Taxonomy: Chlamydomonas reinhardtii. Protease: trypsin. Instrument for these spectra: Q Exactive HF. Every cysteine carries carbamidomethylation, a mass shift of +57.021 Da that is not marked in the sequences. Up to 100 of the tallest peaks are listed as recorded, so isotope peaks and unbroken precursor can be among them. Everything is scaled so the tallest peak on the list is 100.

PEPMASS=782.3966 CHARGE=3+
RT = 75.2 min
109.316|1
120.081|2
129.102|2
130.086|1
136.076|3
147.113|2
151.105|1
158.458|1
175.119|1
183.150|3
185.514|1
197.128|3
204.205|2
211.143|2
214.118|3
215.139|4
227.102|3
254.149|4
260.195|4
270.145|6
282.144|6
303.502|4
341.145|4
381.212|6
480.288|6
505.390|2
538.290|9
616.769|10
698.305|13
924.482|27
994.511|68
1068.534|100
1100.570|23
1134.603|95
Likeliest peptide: IEDGPEGPTITTPLDGTIYDLK
Estimated probability: 90%
Theoretical neutral mass: 2344.1686 Da
Explained intensity: 57%
Bonds covered: 7 of 21
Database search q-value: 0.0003
Source protein: Rieske-like [2Fe-2S] domain-containing protein (CHLRE_09g395650v5, A8IZY2)
Position in protein: 144-165
Measured neutral mass: 2344.168 Da
Fragment ions: y1 at 147.113 | y2 at 260.195 | y4 at 538.290 | y8 at 924.482 | y10 at 1134.603 | y19^2 at 994.511 | b7 at 698.305 | y1-H2O at 129.102 | y1-NH3 at 130.086 | a2 at 215.139 | internal PL-CO at 183.150 | internal PL at 211.143 | internal PE at 227.102 | internal GPEG at 341.145 | Y immonium at 136.076